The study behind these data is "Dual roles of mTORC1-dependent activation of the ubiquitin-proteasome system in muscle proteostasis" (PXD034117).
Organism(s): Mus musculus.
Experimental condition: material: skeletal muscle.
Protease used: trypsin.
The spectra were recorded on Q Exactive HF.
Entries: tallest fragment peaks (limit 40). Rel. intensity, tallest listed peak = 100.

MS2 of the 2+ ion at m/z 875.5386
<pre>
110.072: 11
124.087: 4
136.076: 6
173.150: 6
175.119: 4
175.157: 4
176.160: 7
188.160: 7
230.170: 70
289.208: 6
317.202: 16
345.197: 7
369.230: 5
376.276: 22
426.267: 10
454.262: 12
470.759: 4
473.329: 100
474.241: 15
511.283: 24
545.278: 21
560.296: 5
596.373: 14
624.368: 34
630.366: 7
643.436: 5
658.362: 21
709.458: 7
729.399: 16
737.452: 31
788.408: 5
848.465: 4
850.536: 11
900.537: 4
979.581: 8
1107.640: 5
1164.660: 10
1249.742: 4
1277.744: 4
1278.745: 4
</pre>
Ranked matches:
* (+229.16)-SHGLLIEQGIPK(+229.16) (99%)
Modified residues: a TMT 6/10/11-plex tag on the N-terminus and a TMT 6/10/11-plex tag on K12
Calculated mass: 1749.0554 Da
Precursor error: +4.1 ppm
Intensity explained: 75%
Cleavages seen: 11 of 11
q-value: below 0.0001
Order taken from the database: none
Fragment ions:
473.329 → y2+
230.170 → intact tag
624.368 → b4+
737.452 → b5+
511.283 → b3+
376.276 → y1+
317.202 → b1+
596.373 → a4+
454.262 → b2+
850.536 → b6+
110.072 → imm(H)
1164.660 → b9+
426.267 → a2+
979.581 → b7+
630.366 → b10-H2O++
709.458 → a5+
289.208 → a1+
643.436 → y4+
1107.640 → b8+
900.537 → y6+
1249.742 → a10+
1278.745 → b10+ isotope
1277.744 → b10+